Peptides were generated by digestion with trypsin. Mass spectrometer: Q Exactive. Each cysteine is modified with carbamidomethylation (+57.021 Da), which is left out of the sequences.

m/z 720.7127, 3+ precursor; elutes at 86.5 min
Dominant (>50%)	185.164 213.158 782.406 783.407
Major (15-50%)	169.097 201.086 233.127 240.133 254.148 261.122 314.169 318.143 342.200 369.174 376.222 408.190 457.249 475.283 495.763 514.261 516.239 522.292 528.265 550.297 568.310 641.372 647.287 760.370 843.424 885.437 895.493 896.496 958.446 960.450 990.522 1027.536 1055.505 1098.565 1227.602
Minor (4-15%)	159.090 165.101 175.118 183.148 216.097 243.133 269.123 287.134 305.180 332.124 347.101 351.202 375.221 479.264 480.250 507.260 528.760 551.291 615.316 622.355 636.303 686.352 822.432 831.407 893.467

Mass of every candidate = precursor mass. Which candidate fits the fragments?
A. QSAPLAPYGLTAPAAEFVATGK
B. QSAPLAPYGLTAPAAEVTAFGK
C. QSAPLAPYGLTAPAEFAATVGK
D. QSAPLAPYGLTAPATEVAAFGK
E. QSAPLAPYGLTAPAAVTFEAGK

Answer: A
Series b and y, matched ions: 12 for A, 10 for B, 9 for C, 9 for D and 9 for E.

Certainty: 0.99
Labelled peaks:
216.097	b2
240.133	APA internal
269.123	b3-H2O
287.134	b3
305.180	y3
318.143	PYG internal
369.174	PAAE internal
376.222	y4
475.283	y5
479.264	b5-H2O
480.250	b5-NH3
495.763	y10^2+
516.239	PAAEF internal
550.297	b6-H2O
568.310	b6
622.355	y6
822.432	y8
885.437	b9
893.467	y9
990.522	y10
Another precursor seems to contribute: VLEAMLPYFVEK [z=2] - b2 213.158, b3 342.200, y3 375.221, y4 522.292, y6 782.406, y7 895.493